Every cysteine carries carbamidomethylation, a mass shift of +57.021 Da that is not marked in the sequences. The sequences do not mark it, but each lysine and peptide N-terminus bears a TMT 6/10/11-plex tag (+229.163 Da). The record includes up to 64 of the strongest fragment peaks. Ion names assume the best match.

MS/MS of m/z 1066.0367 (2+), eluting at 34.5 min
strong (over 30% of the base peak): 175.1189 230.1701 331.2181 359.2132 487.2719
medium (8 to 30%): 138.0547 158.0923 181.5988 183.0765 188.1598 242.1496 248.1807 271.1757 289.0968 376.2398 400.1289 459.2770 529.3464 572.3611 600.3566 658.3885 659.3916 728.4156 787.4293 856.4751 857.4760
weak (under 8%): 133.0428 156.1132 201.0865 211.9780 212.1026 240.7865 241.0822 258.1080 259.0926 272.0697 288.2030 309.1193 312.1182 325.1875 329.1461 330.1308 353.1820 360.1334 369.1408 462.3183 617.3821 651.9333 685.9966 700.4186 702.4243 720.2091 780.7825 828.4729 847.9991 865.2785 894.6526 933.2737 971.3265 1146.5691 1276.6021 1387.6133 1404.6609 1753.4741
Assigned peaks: 230.1701 intact tag | 359.2132 b1 | 487.2719 b2 | 175.1189 y1 | 331.2181 a1 | 459.2770 a2 | 529.3464 y5 | 728.4156 b4 | 600.3566 b3 | 289.0968 internal QC | 158.0923 y1-NH3 | 572.3611 a3 | 242.1496 internal QL | 658.3885 y6 | 787.4293 y7 | 856.4751 b5 | 271.1757 y2-NH3 | 183.0765 internal AE-H2O | 258.1080 internal EAG | 288.2030 y2 | 329.1461 internal QAE | 700.4186 a4 | 241.0822 internal EE-H2O | 312.1182 internal AEE-H2O | 828.4729 a5 | 330.1308 internal AEE | 360.1334 internal CQA | 201.0865 internal AE | 259.0926 internal EE | 133.0428 imm. C(cam)
Candidates:
  EQLQQCQAEEEAGLLR, 0.99
Molecular formula: C85[13C]4H148N25[15N]O32S | Theoretical neutral mass: 2130.0578 Da | Precursor mass error: +0.5 ppm | Cleavages seen: 10 of 15 | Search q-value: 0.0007 | From protein: Serine/threonine-protein kinase TAO2 (Taok2, Q9JLS3) | Observed mass: 2130.059 Da | Stretches of unproven order: C6-E9, A12-L14

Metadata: The sample derives from Rattus norvegicus. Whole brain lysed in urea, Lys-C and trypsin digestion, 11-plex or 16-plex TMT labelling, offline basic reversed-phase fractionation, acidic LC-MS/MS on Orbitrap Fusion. Conditions of this sample: material: whole brain. Cleavage enzyme: trypsin. Acquired on Orbitrap Fusion with HCD.